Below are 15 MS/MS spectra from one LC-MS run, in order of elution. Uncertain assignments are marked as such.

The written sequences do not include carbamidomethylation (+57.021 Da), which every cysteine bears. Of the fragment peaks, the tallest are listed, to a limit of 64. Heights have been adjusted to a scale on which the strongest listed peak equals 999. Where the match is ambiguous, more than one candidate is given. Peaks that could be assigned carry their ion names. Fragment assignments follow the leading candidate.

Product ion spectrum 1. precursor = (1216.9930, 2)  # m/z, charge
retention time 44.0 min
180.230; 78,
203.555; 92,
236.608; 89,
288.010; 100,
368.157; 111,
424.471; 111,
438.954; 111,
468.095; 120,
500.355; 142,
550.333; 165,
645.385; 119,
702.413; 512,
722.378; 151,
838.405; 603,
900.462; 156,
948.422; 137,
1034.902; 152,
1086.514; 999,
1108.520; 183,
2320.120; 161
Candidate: no peptide assigned

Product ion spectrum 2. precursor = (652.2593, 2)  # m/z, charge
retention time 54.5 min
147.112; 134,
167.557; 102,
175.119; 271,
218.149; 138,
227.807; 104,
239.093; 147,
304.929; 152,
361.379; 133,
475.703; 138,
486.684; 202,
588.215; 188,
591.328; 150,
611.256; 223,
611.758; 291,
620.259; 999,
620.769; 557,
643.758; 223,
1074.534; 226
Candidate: no peptide assigned

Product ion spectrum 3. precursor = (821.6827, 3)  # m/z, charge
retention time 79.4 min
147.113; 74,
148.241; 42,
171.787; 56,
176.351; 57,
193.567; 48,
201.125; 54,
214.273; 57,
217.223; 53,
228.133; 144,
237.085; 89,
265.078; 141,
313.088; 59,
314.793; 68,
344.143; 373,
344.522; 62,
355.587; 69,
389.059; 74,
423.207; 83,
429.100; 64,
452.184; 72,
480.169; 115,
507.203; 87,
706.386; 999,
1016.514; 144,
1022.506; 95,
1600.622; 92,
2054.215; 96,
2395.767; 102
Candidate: unknown

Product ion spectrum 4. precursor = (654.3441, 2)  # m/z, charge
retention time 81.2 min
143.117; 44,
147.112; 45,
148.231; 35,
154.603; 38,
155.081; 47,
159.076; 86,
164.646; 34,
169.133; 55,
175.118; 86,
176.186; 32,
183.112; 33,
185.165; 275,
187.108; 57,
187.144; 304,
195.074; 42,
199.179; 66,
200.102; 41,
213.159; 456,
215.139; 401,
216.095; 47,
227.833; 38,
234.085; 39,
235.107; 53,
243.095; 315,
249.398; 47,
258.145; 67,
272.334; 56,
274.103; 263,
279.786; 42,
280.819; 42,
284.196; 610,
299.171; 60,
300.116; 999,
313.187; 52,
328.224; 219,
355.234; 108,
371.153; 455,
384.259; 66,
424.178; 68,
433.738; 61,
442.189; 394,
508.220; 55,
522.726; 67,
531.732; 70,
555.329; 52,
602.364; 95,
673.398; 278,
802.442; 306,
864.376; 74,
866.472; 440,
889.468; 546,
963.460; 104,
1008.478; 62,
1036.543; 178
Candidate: no reliable match

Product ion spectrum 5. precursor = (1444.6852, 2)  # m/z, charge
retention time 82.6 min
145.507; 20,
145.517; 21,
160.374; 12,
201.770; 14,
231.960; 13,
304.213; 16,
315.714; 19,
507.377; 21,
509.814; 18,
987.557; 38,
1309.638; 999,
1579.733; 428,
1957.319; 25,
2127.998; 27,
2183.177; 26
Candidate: no confident match

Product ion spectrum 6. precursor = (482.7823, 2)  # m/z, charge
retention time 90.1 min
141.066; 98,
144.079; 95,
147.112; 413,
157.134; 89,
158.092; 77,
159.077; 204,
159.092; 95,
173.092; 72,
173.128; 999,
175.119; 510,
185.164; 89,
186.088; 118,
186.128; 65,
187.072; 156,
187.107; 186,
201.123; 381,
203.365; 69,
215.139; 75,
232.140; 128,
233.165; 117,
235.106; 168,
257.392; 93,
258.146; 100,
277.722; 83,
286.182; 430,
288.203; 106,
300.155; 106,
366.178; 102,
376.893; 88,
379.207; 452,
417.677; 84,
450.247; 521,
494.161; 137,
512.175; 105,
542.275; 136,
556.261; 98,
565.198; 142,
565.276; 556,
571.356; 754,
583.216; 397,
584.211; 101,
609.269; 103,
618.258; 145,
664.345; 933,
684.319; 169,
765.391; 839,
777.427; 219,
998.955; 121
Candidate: no confident match

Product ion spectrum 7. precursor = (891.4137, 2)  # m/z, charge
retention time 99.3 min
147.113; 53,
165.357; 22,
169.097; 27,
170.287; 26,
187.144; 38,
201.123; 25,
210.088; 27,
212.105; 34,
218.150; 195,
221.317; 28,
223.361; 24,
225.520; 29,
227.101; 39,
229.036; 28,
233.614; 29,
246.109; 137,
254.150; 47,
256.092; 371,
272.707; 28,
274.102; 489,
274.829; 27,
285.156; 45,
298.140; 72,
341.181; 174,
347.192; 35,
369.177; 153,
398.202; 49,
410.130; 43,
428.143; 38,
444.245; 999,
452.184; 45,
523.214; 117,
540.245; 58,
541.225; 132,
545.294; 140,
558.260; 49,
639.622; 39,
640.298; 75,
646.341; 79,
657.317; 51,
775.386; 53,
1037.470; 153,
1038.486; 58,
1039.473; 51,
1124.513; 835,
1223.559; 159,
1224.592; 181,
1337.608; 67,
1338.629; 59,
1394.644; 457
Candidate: no confident match

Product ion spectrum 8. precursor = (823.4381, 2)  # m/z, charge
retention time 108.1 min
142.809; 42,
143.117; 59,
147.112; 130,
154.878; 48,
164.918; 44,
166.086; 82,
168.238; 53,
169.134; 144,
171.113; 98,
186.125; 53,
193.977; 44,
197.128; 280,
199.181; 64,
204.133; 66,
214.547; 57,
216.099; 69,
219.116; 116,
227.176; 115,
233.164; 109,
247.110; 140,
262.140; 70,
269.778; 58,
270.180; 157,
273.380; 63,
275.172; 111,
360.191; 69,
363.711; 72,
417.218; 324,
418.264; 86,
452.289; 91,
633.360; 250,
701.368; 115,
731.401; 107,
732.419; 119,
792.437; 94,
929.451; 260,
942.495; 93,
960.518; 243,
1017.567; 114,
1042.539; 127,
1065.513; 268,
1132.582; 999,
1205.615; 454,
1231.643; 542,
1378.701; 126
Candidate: unassigned

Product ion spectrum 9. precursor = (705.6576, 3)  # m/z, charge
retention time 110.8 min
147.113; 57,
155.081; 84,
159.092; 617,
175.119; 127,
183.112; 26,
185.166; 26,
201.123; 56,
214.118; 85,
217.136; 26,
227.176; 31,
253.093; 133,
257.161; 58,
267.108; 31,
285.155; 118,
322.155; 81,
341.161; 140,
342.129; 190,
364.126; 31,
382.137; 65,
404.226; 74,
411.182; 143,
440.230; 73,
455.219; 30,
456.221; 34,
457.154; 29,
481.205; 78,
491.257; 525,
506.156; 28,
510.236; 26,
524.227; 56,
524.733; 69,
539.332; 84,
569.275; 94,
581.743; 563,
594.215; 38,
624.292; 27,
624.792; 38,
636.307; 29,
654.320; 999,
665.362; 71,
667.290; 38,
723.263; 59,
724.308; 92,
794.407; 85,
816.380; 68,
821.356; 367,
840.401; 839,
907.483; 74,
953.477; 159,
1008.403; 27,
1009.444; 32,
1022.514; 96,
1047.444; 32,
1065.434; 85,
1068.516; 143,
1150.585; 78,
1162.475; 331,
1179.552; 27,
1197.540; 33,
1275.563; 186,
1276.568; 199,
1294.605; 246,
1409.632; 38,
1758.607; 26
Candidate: no reliable match

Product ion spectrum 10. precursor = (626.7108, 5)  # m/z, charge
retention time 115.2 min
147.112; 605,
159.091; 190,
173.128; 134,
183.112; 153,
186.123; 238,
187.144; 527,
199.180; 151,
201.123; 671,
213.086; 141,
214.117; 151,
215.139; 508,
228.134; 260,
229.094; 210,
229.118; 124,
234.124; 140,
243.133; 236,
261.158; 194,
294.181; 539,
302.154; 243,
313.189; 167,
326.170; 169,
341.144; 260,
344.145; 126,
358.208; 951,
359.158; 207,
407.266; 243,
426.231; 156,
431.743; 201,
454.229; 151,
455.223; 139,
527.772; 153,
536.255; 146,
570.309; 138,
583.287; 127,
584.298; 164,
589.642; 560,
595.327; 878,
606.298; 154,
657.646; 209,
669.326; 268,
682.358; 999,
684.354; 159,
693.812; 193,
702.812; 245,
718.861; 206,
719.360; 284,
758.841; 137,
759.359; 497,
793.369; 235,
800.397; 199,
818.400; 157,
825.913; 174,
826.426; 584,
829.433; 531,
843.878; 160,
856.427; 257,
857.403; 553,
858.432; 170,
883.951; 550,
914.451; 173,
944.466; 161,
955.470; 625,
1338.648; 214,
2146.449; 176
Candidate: no peptide assigned

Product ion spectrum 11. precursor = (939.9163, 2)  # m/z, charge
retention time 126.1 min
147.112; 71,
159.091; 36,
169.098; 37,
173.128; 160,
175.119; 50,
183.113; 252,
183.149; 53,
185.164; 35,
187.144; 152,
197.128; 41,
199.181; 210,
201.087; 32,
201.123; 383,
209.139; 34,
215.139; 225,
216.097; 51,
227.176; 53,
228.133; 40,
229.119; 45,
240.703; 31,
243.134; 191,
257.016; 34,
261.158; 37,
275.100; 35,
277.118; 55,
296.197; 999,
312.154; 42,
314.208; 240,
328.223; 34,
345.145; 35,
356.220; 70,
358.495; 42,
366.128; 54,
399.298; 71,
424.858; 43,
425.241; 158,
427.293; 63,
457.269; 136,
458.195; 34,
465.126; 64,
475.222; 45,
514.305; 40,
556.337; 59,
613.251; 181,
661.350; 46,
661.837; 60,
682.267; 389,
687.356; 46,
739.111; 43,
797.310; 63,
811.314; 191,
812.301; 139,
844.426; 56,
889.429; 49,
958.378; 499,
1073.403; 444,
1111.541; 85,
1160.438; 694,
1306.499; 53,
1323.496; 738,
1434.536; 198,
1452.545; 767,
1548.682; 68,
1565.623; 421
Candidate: unassigned

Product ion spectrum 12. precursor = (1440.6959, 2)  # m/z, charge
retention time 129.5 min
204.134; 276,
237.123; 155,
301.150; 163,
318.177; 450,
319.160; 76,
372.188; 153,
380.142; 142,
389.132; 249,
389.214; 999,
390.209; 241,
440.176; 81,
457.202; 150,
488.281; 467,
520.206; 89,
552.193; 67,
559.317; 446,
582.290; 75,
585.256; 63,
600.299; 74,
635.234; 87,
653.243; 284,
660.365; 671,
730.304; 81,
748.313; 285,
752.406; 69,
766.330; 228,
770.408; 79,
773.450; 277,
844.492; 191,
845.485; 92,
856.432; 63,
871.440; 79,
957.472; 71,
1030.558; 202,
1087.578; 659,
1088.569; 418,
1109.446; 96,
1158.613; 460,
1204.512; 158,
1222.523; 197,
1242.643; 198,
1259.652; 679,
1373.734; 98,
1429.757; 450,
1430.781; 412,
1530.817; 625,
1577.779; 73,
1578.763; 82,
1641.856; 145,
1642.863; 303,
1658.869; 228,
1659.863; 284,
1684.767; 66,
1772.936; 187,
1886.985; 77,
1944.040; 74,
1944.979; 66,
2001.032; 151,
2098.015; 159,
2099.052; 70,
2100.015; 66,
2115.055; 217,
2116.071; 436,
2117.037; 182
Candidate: unknown

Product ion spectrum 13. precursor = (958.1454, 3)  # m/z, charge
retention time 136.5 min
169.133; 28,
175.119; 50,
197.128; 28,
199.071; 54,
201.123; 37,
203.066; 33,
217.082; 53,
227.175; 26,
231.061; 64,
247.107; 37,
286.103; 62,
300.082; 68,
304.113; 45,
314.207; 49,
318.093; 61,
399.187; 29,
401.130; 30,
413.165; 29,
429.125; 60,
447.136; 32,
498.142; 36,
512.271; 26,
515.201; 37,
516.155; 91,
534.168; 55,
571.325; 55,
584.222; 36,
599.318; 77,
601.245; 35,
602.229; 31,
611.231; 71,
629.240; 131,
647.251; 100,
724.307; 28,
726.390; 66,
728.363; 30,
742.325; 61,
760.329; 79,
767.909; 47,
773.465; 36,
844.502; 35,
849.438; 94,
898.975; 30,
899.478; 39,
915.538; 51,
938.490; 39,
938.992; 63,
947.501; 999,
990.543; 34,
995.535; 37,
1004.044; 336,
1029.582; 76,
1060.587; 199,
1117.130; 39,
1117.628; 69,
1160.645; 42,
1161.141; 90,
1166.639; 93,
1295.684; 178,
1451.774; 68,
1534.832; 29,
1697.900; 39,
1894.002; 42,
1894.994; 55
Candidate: none found

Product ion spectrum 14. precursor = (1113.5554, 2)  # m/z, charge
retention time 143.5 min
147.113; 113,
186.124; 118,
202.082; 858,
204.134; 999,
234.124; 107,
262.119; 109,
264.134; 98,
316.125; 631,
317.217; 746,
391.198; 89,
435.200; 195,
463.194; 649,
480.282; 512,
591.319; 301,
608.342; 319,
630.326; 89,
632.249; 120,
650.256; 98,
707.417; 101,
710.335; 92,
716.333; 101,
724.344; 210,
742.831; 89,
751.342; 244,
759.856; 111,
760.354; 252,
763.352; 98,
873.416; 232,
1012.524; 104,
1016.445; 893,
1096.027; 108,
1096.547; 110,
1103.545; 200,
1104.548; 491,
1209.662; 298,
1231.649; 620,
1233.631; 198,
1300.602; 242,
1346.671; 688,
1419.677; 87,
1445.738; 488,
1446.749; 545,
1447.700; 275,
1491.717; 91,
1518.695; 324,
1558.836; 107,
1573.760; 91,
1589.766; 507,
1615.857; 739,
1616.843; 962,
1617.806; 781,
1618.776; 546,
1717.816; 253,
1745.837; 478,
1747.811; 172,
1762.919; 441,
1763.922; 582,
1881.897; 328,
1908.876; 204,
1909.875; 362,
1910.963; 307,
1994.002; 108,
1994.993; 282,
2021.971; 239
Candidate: not identified

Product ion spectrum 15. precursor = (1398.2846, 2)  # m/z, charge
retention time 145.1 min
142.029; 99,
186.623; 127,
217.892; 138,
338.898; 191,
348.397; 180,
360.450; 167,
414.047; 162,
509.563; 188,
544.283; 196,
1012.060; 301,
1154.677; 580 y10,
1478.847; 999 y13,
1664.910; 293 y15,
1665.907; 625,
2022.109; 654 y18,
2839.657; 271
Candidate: ILLTGFEPFLGEPINPSQILLENIK (prob. 60%); other (prob. 40%)

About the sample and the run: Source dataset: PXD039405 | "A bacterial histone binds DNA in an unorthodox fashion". Sample details: organism: Bdellovibrio bacteriovorus; material: cells; extract: whole cell extract; method: Q Exactive, HCD, 120 min gradient. Protein cleavage by trypsin. Fragmented by HCD.